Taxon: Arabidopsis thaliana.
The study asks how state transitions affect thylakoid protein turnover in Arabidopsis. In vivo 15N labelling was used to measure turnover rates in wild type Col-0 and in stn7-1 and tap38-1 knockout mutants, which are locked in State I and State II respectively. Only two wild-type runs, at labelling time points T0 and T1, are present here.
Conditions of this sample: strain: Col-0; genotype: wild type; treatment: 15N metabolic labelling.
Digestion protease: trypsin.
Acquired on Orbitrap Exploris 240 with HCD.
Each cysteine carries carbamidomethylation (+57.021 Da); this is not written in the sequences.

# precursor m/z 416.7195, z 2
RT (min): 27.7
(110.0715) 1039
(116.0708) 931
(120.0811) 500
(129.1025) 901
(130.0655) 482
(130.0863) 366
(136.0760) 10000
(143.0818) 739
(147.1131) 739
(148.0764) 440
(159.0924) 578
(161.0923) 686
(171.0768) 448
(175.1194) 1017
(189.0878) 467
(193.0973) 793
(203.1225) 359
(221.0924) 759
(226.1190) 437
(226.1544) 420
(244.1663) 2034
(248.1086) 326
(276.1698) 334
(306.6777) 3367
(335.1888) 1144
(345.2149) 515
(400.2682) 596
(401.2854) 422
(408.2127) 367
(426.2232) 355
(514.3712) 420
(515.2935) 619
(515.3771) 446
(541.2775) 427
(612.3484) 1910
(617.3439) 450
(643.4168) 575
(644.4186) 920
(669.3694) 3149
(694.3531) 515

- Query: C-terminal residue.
  Lysine, K.

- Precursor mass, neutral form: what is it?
  Computed: 831.424 Da. Method: (m/z − 1.00728) × 2.

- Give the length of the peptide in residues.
  It has 7 residues.

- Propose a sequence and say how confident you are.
  YGPDRPK, probability 99%

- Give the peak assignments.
  129.1025 → y1-H2O
130.0863 → y1-NH3
136.0760 → Y immonium
147.1131 → y1
193.0973 → a2
221.0924 → b2
226.1544 → y2-H2O
244.1663 → y2
306.6777 → y5^2
335.1888 → y6^2
400.2682 → y3
515.2935 → y4
612.3484 → y5
669.3694 → y6